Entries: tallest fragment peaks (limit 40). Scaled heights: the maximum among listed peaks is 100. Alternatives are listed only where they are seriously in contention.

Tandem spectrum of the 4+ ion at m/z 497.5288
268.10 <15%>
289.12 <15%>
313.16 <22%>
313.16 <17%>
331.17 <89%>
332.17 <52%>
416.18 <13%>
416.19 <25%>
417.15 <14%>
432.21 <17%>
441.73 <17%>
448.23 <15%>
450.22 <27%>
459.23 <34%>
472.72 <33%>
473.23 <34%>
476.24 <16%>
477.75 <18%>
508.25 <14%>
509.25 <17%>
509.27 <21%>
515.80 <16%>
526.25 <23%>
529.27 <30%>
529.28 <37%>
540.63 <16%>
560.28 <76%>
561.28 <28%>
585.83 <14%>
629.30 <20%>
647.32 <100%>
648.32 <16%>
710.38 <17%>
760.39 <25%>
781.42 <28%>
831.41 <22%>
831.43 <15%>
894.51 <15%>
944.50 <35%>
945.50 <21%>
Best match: M[+15.9949]KHIAAYLLVALSGATPSK
P(correct): 99%
Close rivals: -
PTMs: oxidation on M1 | Chemical formula: C90H151N23O25S | Share of listed intensity explained: 57% | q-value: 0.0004 | Measured neutral mass: 1986.086 Da | Order not shown by the fragments: M1-I4, A5-L8, V10-A11, G14-A15, P17-K19
Fragment annotation:
268.10 <15%> <unknown>
289.12 <15%> <unknown>
313.16 <22%> <y3-H2O>
313.16 <17%> <unknown>
331.17 <89%> <y3>
332.17 <52%> <unknown>
416.18 <13%> <y9²⁺ or b7²⁺>
416.19 <25%> <unknown>
417.15 <14%> <unknown>
432.21 <17%> <y4>
441.73 <17%> <unknown>
448.23 <15%> <unknown>
450.22 <27%> <unknown>
459.23 <34%> <unknown>
472.72 <33%> <unknown>
473.23 <34%> <b8²⁺>
476.24 <16%> <unknown>
477.75 <18%> <unknown>
508.25 <14%> <b4-H2O>
509.25 <17%> <unknown>
509.27 <21%> <b4-NH3>
515.80 <16%> <unknown>
526.25 <23%> <b4>
529.27 <30%> <unknown>
529.28 <37%> <b9²⁺>
540.63 <16%> <unknown>
560.28 <76%> <y6>
561.28 <28%> <y6 13C>
585.83 <14%> <unknown>
629.30 <20%> <y7-H2O>
647.32 <100%> <y7>
648.32 <16%> <y7 13C>
710.38 <17%> <unknown>
760.39 <25%> <y8>
781.42 <28%> <unknown>
831.41 <22%> <b7 or y9>
831.43 <15%> <unknown>
894.51 <15%> <unknown>
944.50 <35%> <b8>
945.50 <21%> <b8 13C>

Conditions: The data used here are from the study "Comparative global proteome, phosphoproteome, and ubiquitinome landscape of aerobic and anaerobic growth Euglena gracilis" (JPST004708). This one is from Euglena gracilis. Conditions of this sample: strain: NIES-48; material: cells; treatment: aerobic; medium: nitrogen-free modified Cramer-Myers medium pH 3.5; extract: K-epsilon-GG ubiquitin remnant peptide enrichment; method: timsTOF HT, 60 min gradient, DDA. Protease: trypsin. Low-resolution MS/MS; allow 0.5 m/z on fragment masses.